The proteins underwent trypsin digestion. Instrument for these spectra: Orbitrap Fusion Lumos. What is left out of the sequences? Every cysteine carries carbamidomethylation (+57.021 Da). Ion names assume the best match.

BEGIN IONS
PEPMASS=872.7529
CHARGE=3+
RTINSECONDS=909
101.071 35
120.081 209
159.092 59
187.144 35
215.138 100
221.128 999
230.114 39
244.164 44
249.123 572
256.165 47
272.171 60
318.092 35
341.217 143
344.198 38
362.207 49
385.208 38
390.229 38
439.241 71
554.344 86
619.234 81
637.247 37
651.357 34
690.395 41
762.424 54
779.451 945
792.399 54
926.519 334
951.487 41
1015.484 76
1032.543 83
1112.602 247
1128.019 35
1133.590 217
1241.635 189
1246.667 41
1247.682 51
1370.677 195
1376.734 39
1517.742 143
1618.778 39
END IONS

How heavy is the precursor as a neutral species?
From (m/z − 1.00728) × 3 we get 2615.237 Da.

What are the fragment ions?
101.071: Imm-Q, 120.081: Imm-F, 159.092: Imm-W, 187.144: IT-CO internal, 215.138: IT internal, 221.128: a2, 244.164: y2, 249.123: b2, 318.092: SDD internal, 341.217: y3, 344.198: b3-H2O, 362.207: b3, 390.229: y7^2, 439.241: PQGR internal, 554.344: y5, 762.424: y7-NH3, 779.451: y7, 926.519: y8, 1112.602: y9, 1128.019: y19^2, 1241.635: y10, 1370.677: y11, 1517.742: y12, 1618.778: y13

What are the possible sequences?
TFITFSDDATFEEWFPQGRPPK, secure, 99%

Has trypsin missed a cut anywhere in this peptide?
No site was missed.

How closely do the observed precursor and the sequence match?
Calculated m/z: 872.7517; error: +1.4 ppm.

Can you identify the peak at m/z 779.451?
What appears at m/z 779.451 is y7, namely the last 7 residues (PQGRPPK), charge 1+.

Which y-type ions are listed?
y2, y3, y5, y7, y8, y9, y10, y11, y12, y13 and y19.